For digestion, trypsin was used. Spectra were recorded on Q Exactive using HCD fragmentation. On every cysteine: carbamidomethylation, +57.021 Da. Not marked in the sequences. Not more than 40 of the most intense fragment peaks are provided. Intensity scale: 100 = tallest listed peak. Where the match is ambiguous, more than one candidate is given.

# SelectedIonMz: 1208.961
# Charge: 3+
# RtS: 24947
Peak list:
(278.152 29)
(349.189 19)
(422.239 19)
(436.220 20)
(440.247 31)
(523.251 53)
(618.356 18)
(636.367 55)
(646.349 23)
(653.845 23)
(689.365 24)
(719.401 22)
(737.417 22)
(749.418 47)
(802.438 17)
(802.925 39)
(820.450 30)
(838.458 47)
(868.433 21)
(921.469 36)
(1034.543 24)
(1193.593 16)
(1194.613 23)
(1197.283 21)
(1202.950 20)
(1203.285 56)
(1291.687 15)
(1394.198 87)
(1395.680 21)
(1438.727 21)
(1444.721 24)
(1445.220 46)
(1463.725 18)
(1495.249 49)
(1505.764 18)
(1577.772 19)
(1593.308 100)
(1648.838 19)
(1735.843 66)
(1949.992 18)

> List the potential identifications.
(pyro)-QLSKPVTTPEEIAQVATISANGDKEIGDLISSAMK (very strong)

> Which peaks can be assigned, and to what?
y31++ 1593.308; y27++ 1394.198; y17 1735.843; precursor-NH3+++ 1203.285; b6 636.367; y5 523.251; b29++ 1495.249; b8 838.458; y7 749.418; y28++ isotope 1445.220; b15++ 802.925; y9 921.469; b4 440.247; b8-H2O 820.450; y2 278.152; y28++ 1444.721; y10 1034.543; b13++ 689.365; y12++ 646.349; b12++ 653.845; b7-H2O 719.401; b7 737.417; y17++ 868.433; b28++ 1438.727; y4 436.220; precursor-H2O+++ 1202.950; b4-H2O 422.239; y16 1648.838; y15 1577.772; y3 349.189; y14 1463.725; b14 1505.764; b6-H2O 618.356; y19 1949.992; b11 1193.593; y12 1291.687

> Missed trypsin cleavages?
n = 1; after K24.